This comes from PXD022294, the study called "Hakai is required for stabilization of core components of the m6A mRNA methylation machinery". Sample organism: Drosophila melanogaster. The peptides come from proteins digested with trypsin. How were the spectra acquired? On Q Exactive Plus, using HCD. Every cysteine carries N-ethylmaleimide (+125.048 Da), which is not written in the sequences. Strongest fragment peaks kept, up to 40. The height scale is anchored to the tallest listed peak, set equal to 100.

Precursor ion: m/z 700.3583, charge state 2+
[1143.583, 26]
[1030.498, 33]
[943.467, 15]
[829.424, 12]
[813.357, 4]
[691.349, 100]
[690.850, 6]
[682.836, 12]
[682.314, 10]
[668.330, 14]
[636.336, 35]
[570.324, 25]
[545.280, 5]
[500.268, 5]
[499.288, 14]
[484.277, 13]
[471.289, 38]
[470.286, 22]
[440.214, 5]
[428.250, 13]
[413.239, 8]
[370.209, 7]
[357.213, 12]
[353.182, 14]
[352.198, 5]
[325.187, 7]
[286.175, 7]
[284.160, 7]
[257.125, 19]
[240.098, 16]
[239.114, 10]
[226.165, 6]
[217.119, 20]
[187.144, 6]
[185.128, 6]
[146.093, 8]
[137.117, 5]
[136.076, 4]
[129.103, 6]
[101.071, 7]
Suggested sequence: QQLSNQMAAAATR(+10.01)
Probability correct: 99%
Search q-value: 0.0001; Protein's organism: Drosophila melanogaster; Neutral mass: 1398.702 Da
Annotated peaks:
[1143.583, 26] = y(11)
[1030.498, 33] = y(10)
[943.467, 15] = y(9)
[829.424, 12] = y(8)
[813.357, 4] = b(7)-NH3
[691.349, 100] = precursor-H2O++
[690.850, 6] = unknown
[682.836, 12] = unknown
[682.314, 10] = b(6)-NH3
[668.330, 14] = unknown
[636.336, 35] = unknown
[570.324, 25] = y(6)
[545.280, 5] = unknown
[500.268, 5] = unknown
[499.288, 14] = y(5)
[484.277, 13] = unknown
[471.289, 38] = unknown
[470.286, 22] = unknown
[440.214, 5] = b(4)-NH3
[428.250, 13] = y(4)
[413.239, 8] = unknown
[370.209, 7] = b(3)
[357.213, 12] = y(3)
[353.182, 14] = b(3)-NH3
[352.198, 5] = b(3)-H2O
[325.187, 7] = unknown
[286.175, 7] = y(2)
[284.160, 7] = unknown
[257.125, 19] = b(2)
[240.098, 16] = b(2)-NH3
[239.114, 10] = b(2)-H2O
[226.165, 6] = unknown
[217.119, 20] = unknown
[187.144, 6] = unknown
[185.128, 6] = y(1)
[146.093, 8] = unknown
[137.117, 5] = unknown
[136.076, 4] = unknown
[129.103, 6] = unknown
[101.071, 7] = a(1)